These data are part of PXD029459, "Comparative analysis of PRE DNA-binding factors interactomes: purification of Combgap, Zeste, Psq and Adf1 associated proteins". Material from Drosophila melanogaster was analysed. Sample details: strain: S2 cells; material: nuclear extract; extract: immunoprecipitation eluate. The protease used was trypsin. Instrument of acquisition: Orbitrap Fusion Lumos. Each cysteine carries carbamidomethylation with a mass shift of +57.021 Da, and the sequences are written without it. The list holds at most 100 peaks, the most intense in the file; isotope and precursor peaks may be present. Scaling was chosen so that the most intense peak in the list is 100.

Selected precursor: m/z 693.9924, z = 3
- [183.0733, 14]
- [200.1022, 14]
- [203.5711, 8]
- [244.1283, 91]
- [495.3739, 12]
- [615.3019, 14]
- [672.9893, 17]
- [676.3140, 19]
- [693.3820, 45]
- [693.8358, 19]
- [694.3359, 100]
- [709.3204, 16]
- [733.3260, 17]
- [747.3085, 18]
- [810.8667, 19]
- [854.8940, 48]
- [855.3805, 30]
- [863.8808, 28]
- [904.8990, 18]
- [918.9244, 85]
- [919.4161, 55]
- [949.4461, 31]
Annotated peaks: 183.07: b2-NH3 | 200.10: b2 | 244.13: y2 | 854.89: b14++ | 918.92: b15++ | 949.45: b8
Best candidate: AQQQQLHDPYAHYQQPQ - 90%
PTMs: none
Monoisotopic mass: 2078.9559 Da
Precursor error: -0.2 ppm
Explained intensity: 39%
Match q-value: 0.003
Protein: LIM and SH3 domain protein Lasp (Lasp, Q8I7C3)
Residues: 250-266
Organism: Drosophila melanogaster
Termini: one end was not made by the enzyme